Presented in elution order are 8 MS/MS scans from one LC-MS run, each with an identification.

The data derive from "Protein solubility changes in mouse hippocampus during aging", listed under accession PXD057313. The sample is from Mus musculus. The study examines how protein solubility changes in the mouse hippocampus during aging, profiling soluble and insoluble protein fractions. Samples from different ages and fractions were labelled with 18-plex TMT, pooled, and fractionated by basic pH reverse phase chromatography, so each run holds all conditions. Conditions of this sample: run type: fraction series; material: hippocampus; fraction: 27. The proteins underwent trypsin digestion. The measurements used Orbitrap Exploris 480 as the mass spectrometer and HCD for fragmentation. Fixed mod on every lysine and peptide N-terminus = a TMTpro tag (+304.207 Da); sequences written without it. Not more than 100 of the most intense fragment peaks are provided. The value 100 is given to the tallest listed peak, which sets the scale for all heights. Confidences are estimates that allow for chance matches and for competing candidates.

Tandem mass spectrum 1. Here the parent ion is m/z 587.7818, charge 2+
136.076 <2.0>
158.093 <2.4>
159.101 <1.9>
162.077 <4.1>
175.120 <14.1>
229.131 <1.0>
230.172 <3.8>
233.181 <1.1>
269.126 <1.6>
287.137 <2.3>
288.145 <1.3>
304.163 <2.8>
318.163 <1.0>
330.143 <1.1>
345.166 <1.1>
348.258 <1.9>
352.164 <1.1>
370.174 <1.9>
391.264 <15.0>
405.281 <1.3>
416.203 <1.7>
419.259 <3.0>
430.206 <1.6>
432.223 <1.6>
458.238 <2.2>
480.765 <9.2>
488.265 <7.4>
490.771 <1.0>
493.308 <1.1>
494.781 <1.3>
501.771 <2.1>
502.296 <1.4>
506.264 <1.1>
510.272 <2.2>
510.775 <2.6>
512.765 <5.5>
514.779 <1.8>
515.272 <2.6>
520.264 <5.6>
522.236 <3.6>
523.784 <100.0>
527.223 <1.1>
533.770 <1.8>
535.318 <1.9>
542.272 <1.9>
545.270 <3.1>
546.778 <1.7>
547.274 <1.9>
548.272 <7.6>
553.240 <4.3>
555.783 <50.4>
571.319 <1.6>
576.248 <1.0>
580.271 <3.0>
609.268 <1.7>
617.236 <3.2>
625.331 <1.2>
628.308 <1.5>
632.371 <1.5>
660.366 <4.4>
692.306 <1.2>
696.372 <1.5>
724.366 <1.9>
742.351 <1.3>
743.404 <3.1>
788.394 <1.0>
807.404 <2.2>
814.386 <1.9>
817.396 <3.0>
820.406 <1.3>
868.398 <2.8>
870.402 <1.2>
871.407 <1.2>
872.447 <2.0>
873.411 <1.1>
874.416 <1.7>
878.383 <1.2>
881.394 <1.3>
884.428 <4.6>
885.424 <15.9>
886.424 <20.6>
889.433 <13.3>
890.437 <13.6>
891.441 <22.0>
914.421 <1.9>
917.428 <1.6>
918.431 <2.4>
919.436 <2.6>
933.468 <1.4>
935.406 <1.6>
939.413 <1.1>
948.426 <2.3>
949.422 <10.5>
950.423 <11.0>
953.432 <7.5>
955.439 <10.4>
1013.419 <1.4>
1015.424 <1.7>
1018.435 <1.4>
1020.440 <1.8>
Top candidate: NM[+15.9949]SAM[+15.9949]ER 0.90
Formula: C39[13C]7H80N12[15N]2O17S2
Precursor mass error: +4.1 ppm
Neutral mass: 1173.549 Da
Fragment assignments: 158.093 = y1-17 | 175.120 = y1 | 287.137 = y2-17 | 304.163 = y2 | 391.264 = a1 | 419.259 = b1 | 458.238 = y4-64 | 502.296 = b2-64 | 522.236 = y4 | 545.270 = y5-64 | 555.783 = parent-64^2+ | 609.268 = y5 | 625.331 = a3 | 660.366 = b4-64 | 692.306 = y6-64 | 696.372 = a4 | 724.366 = b4 | 807.404 = b5-64 | 871.407 = b5

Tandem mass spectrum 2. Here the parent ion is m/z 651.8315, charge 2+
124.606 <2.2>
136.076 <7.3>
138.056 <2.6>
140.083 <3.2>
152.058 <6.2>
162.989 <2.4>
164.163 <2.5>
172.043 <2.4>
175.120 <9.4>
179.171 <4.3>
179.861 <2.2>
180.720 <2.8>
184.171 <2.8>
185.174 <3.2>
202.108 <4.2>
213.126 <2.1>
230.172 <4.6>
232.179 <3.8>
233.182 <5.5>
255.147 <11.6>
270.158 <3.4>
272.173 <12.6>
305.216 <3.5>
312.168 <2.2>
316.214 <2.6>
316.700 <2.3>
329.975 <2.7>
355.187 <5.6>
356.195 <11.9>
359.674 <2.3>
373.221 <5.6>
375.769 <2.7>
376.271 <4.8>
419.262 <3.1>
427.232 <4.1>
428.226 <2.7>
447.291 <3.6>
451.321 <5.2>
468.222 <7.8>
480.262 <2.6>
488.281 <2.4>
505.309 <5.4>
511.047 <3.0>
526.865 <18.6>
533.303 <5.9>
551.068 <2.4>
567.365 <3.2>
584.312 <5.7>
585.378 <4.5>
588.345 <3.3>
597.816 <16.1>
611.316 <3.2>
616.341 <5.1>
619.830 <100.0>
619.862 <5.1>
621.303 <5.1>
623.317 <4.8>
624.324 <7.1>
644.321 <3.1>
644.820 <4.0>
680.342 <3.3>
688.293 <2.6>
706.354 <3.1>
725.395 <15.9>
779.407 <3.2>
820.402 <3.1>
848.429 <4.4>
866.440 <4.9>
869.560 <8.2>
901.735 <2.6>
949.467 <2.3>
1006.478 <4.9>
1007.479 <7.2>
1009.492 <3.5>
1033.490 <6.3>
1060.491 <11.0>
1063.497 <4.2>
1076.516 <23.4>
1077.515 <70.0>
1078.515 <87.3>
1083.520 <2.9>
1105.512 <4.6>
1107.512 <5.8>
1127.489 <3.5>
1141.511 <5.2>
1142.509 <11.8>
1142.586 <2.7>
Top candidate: NNM[+15.9949]YSTPR 0.90
Formula: C48[13C]7H88N14[15N]2O18S
Precursor mass error: +9.6 ppm
Neutral mass: 1301.648 Da
Fragment assignments: 136.076 = imm(Y) | 175.120 = y1 | 255.147 = y2-17 | 272.173 = y2 | 305.216 = tag ion | 356.195 = y3-17 | 373.221 = y3 | 419.262 = b1 | 505.309 = a2 | 533.303 = b2 | 616.341 = b3-64 | 619.830 = parent-64^2+ | 623.317 = y5 | 680.342 = b3 | 706.354 = y6-64 | 779.407 = b4-64 | 820.402 = y7-64 | 866.440 = b5-64

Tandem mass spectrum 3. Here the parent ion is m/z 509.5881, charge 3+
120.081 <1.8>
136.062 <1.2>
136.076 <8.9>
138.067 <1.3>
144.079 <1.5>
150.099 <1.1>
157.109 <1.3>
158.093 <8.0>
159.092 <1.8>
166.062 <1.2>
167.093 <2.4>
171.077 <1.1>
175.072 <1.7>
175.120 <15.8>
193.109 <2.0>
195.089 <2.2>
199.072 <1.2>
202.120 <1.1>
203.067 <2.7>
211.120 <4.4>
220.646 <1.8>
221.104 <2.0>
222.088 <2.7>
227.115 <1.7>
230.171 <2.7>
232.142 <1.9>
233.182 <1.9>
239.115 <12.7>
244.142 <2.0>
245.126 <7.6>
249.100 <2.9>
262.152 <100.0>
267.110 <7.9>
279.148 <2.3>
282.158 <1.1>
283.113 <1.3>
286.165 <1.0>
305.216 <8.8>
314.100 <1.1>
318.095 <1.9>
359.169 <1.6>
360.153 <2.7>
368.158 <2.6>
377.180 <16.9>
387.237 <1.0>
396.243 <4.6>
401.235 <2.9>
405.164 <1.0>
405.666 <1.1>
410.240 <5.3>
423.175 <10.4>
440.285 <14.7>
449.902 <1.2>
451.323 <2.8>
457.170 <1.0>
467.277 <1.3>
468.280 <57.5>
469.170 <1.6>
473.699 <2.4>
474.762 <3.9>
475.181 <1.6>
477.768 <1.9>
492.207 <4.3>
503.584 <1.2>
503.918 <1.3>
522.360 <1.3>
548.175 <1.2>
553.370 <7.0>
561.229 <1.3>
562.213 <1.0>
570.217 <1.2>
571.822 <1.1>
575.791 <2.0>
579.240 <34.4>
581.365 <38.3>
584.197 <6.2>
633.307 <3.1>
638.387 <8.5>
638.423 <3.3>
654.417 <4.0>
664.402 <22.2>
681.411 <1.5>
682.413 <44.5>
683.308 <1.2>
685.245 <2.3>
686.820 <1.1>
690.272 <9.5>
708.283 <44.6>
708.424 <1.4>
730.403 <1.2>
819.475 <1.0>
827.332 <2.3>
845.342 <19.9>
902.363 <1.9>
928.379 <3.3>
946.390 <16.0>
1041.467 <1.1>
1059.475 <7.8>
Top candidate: YITHESDDSR 0.99
Formula: C58[13C]7H100N16[15N]2O24
Precursor mass error: +6.0 ppm
Neutral mass: 1525.742 Da
Fragment assignments: 136.076 = imm(Y) | 157.109 = y1-18 | 158.093 = y1-17 | 175.072 = internal SD-28 | 175.120 = y1 | 203.067 = internal SD | 211.120 = internal TH-28 | 221.104 = internal TH-18 | 239.115 = internal TH | 244.142 = y2-18 | 245.126 = y2-17 | 249.100 = internal HE-18 | 262.152 = y2 | 267.110 = internal HE | 305.216 = tag ion | 318.095 = internal SDD | 359.169 = y3-18 | 360.153 = y3-17 | 368.158 = internal THE | 377.180 = y3 | 401.235 = b4-18^2+ | 410.240 = b4^2+ | 423.175 = y7^2+ | 440.285 = a1 | 468.280 = b1 | 469.170 = internal HESD | 473.699 = y8^2+ | 474.762 = b5^2+ | 475.181 = y4-17 | 492.207 = y4 | 503.584 = parent-18^3+ | 503.918 = parent-18^3+ isotope | 553.370 = a2 | 561.229 = y5-18 | 562.213 = y5-17 | 575.791 = b7^2+ | 579.240 = y5 | 581.365 = b2 | 633.307 = b8^2+ | 654.417 = a3 | 664.402 = b3-18 | 682.413 = b3 | 690.272 = y6-18 | 708.283 = y6 | 819.475 = b4 | 827.332 = y7-18 | 845.342 = y7 | 928.379 = y8-18 | 946.390 = y8 | 1041.467 = y9-18 | 1059.475 = y9

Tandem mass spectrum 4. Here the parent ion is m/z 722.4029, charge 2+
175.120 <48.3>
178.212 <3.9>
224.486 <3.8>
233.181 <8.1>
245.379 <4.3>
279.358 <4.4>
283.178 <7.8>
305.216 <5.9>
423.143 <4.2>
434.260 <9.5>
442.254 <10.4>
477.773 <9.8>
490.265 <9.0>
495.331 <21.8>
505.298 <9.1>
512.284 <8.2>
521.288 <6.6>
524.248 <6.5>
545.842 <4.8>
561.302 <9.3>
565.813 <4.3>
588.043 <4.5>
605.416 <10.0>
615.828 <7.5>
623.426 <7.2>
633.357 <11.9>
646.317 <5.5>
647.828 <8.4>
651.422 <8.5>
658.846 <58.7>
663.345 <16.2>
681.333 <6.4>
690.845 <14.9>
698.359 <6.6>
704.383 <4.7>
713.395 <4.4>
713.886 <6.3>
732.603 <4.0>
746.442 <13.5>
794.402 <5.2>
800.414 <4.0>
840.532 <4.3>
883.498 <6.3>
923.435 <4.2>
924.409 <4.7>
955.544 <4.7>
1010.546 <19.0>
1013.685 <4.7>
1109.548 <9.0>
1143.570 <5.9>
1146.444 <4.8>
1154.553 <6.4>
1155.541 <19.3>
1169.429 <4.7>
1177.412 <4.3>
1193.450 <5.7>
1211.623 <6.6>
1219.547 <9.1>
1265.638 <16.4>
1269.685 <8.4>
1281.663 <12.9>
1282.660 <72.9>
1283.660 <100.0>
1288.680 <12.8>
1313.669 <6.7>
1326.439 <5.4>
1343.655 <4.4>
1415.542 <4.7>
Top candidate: EAQLHASLDR 0.99
Formula: C55[13C]7H103N17[15N]2O20
Precursor mass error: +7.6 ppm
Neutral mass: 1442.791 Da
Fragment assignments: 175.120 = y1 | 305.216 = tag ion | 434.260 = b1 | 442.254 = b5^2+ | 477.773 = b6^2+ | 490.265 = y4 | 505.298 = b2 | 512.284 = b7-18^2+ | 521.288 = b7^2+ | 561.302 = y5 | 633.357 = b3 | 681.333 = y6-17 | 698.359 = y6 | 713.395 = parent-18^2+ | 713.886 = parent-17^2+ | 746.442 = b4 | 883.498 = b5 | 1010.546 = y9 | 1269.685 = b9

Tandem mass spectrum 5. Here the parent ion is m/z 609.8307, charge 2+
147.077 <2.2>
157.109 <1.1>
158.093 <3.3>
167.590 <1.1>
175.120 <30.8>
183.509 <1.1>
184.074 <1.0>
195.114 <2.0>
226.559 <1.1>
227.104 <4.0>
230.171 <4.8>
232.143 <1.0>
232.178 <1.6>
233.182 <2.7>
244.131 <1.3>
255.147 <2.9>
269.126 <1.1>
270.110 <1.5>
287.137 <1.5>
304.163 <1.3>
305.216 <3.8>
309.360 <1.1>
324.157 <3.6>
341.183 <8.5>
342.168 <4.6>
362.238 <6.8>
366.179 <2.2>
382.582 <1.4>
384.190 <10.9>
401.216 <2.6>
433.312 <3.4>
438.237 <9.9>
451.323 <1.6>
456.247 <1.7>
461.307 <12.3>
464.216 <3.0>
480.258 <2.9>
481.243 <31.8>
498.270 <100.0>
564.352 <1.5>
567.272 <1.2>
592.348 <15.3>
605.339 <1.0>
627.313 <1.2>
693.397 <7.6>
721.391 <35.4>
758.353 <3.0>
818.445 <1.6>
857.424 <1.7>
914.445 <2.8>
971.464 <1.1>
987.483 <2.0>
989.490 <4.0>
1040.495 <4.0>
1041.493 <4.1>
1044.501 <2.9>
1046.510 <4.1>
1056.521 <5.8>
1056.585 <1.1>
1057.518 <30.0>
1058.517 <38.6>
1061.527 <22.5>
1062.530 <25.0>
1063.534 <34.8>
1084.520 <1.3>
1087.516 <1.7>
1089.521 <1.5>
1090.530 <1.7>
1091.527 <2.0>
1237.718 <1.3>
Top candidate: GVMEPPER 0.99
Formula: C46[13C]7H88N12[15N]2O16S
Precursor mass error: +5.7 ppm
Neutral mass: 1217.647 Da
Fragment assignments: 157.109 = y1-18 | 158.093 = y1-17 | 175.120 = y1 | 195.114 = internal PP | 227.104 = internal EP | 287.137 = y2-17 | 304.163 = y2 | 305.216 = tag ion | 324.157 = internal EPP | 362.238 = b1 | 384.190 = y3-17 | 401.216 = y3 | 433.312 = a2 | 461.307 = b2 | 480.258 = y4-18 | 481.243 = y4-17 | 498.270 = y4 | 564.352 = a3 | 592.348 = b3 | 627.313 = y5 | 693.397 = a4 | 721.391 = b4 | 758.353 = y6 | 818.445 = b5 | 857.424 = y7

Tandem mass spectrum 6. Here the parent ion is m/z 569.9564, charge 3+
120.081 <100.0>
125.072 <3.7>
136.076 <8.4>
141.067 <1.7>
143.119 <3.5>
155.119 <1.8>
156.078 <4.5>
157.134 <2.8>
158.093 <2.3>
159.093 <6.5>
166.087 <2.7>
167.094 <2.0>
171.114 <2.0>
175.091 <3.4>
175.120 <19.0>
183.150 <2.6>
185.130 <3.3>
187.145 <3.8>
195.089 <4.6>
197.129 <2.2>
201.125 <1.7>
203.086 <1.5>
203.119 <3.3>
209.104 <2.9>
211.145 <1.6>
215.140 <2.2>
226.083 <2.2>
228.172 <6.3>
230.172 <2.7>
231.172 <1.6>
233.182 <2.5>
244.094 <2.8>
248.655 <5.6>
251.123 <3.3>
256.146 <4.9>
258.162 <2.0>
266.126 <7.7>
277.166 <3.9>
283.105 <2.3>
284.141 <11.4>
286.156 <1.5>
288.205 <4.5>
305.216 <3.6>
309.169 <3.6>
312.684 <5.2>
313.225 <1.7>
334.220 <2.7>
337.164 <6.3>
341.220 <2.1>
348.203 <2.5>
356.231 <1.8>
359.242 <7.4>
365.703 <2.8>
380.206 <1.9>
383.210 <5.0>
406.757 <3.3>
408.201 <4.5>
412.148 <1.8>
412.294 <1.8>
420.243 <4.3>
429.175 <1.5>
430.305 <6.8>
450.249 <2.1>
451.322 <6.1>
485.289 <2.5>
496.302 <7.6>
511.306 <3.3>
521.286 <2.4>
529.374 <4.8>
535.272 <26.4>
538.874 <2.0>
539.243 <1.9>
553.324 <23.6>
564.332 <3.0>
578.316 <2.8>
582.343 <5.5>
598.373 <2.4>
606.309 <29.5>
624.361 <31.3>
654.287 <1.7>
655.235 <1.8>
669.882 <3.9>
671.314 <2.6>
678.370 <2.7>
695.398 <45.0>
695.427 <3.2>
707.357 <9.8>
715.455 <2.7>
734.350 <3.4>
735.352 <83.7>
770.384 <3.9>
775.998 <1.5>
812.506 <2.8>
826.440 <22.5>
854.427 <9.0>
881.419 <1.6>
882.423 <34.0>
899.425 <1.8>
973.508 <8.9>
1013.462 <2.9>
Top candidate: DDAEFMAAGHALR 0.99
Formula: C67[13C]7H115N19[15N]2O23S
Precursor mass error: +6.0 ppm
Neutral mass: 1706.847 Da
Fragment assignments: 120.081 = imm(F) | 157.134 = internal AL-28 | 158.093 = y1-17 | 167.094 = internal GH-28 | 175.091 = internal MA-28 | 175.120 = y1 | 185.130 = internal AL | 195.089 = internal GH | 203.086 = internal MA | 209.104 = internal HA | 248.655 = y4^2+ | 266.126 = internal AGH | 277.166 = y5^2+ | 288.205 = y2 | 305.216 = tag ion | 312.684 = y6^2+ | 337.164 = internal AAGH | 348.203 = y7^2+ | 359.242 = y3 | 420.243 = b1 | 496.302 = y4 | 535.272 = b2 | 553.324 = y5 | 578.316 = a3 | 606.309 = b3 | 624.361 = y6 | 678.370 = y7-17 | 695.398 = y7 | 707.357 = a4 | 735.352 = b4 | 826.440 = y8 | 854.427 = parent^2+ | 882.423 = b5 | 973.508 = y9 | 1013.462 = b6

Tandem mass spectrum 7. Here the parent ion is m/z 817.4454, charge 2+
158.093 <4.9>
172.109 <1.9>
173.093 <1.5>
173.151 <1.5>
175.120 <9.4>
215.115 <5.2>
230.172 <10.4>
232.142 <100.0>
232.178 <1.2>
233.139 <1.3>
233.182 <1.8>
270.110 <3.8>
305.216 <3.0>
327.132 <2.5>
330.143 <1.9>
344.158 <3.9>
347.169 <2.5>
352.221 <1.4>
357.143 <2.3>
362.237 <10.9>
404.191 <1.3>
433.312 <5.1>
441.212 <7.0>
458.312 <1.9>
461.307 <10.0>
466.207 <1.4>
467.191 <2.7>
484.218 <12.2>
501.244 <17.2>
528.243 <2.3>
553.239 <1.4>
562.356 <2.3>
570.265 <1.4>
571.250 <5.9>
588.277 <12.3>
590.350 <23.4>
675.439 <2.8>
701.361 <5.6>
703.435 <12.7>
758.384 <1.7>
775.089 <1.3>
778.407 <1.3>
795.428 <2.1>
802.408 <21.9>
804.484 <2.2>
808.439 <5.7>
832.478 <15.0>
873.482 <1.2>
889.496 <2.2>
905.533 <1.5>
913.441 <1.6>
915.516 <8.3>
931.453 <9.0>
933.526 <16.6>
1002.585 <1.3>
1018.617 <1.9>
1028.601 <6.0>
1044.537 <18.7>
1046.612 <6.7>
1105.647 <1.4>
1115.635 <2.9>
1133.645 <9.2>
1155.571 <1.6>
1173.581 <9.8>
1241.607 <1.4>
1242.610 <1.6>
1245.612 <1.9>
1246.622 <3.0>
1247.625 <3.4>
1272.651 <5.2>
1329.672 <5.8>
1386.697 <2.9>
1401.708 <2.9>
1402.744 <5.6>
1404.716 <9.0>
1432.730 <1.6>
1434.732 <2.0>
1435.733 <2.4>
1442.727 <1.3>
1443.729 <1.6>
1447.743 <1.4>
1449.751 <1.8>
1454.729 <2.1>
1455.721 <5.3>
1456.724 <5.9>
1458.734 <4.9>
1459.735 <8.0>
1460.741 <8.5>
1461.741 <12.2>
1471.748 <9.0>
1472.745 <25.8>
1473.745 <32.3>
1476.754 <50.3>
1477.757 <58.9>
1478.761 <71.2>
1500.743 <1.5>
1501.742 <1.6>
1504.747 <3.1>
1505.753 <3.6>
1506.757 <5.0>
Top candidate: GVEIETISPGDGR 0.99
Formula: C63[13C]7H117N17[15N]2O25
Precursor mass error: +7.3 ppm
Neutral mass: 1632.876 Da
Fragment assignments: 158.093 = y1-17 | 175.120 = y1 | 215.115 = y2-17 | 232.142 = y2 | 270.110 = internal PGD | 305.216 = tag ion | 327.132 = internal PGDG | 330.143 = y3-17 | 347.169 = y3 | 357.143 = internal SPGD | 362.237 = b1 | 404.191 = y4 | 433.312 = a2 | 461.307 = b2 | 484.218 = y5-17 | 501.244 = y5 | 562.356 = a3 | 570.265 = y6-18 | 571.250 = y6-17 | 588.277 = y6 | 590.350 = b3 | 675.439 = a4 | 701.361 = y7 | 703.435 = b4 | 802.408 = y8 | 804.484 = a5 | 808.439 = parent-18^2+ | 832.478 = b5 | 905.533 = a6 | 913.441 = y9-18 | 915.516 = b6-18 | 931.453 = y9 | 933.526 = b6 | 1018.617 = a7 | 1028.601 = b7-18 | 1044.537 = y10 | 1046.612 = b7 | 1105.647 = a8 | 1115.635 = b8-18 | 1133.645 = b8 | 1155.571 = y11-18 | 1173.581 = y11 | 1272.651 = y12 | 1402.744 = b11

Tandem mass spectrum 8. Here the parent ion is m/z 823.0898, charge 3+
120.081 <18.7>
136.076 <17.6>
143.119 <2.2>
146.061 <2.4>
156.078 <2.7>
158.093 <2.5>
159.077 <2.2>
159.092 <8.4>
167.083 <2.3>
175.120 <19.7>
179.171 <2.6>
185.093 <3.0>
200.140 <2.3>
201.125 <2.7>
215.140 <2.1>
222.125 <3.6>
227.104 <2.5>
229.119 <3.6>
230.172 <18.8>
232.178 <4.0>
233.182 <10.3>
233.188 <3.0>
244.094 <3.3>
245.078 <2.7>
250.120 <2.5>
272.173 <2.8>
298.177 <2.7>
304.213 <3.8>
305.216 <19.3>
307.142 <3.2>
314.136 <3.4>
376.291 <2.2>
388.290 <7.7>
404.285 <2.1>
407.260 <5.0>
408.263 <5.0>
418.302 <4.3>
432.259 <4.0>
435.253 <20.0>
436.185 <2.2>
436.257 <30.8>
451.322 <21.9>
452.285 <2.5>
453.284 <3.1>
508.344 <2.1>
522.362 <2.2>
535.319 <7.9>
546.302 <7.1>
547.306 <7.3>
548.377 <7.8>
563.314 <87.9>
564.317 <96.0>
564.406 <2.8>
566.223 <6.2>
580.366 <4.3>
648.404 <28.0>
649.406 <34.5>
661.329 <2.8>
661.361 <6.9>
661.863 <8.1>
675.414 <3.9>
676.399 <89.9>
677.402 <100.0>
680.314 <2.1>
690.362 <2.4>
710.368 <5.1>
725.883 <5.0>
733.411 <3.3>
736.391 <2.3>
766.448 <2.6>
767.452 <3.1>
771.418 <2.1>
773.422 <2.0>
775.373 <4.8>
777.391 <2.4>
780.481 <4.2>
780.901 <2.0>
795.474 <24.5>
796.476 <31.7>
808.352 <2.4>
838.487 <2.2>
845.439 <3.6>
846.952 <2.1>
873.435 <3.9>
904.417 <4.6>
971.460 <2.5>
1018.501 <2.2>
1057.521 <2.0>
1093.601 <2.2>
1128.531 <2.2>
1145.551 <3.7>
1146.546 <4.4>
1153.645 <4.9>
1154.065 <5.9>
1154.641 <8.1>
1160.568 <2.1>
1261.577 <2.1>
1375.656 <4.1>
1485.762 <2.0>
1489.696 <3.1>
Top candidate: REFQLDLDEIENDNGTVR 0.90
Formula: C98[13C]7H168N28[15N]2O38
Precursor mass error: +6.7 ppm
Neutral mass: 2466.248 Da
Fragment assignments: 120.081 = imm(F) | 158.093 = y1-17 | 175.120 = y1 | 305.216 = tag ion | 432.259 = y4 | 546.302 = y5 | 547.306 = b6^2+ | 661.329 = y6 | 661.361 = b8^2+ | 661.863 = b8^2+ isotope | 725.883 = b9^2+ | 773.422 = b10-18^2+ | 775.373 = y7 | 846.952 = b11^2+ | 904.417 = y8 | 1018.501 = b14^2+ | 1093.601 = b6 | 1128.531 = y10-18 | 1146.546 = y10 | 1261.577 = y11 | 1489.696 = y13